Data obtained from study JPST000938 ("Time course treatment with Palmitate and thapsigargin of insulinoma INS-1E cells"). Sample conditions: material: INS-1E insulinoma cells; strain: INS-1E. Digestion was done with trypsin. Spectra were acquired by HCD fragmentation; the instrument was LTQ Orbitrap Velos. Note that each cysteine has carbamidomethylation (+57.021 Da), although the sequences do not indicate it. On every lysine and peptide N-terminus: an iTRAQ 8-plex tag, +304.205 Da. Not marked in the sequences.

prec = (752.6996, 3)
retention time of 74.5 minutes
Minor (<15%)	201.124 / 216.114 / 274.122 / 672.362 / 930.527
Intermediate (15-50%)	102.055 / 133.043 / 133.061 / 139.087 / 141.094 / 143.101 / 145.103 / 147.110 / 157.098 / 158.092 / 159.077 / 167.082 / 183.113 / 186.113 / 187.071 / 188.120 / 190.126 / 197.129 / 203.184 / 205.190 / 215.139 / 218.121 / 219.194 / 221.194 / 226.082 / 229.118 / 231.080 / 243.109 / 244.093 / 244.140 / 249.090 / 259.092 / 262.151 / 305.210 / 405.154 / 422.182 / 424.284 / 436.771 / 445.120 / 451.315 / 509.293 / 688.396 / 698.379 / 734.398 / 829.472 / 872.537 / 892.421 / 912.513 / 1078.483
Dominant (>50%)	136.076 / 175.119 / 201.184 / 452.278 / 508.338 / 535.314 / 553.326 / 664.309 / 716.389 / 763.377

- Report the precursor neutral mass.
  2255.077 Da, where the mass equals 3 times (m/z − 1.00728).

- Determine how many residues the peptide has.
  16 residues long.

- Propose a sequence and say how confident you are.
  1. FTYLTM(+15.99)TGEEVELCSR	very high

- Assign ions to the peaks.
  y1 175.119 | y2 262.151 | y3 422.182 | y5 664.309 | y6 763.377 | y7 892.421 | y9 1078.483 | b1 452.278 | b2 553.326 | b3 716.389 | b4 829.472 | b5 930.527 | y1-NH3 158.092 | y2-H2O 244.140 | y3-NH3 405.154 | b2-H2O 535.314 | b3-H2O 698.379 | b5-H2O 912.513 | a1 424.284 | a3 688.396 | int TG 159.077 | int GE 187.071 | int LT-H2O 197.129 | int EV-CO 201.124 | int LT 215.139 | int EV 229.118 | int TM(+15.99)-H2O 231.080 | int TM(+15.99) 249.090 | int EE 259.092 | int LC 274.122 | imm(E) 102.055 | imm(C(cam)) 133.043 | imm(Y) 136.076 | whole tag 305.210

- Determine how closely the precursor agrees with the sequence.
  The m/z calculates to 752.6992, so the error is +0.6 ppm.

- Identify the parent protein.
  HECT domain E3 ubiquitin protein ligase 4 (Hectd4, A0A8I5ZZM0, Rattus norvegicus), residues 4300 to 4315; number of other genes with the same peptide: 1.

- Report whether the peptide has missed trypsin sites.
  No, none.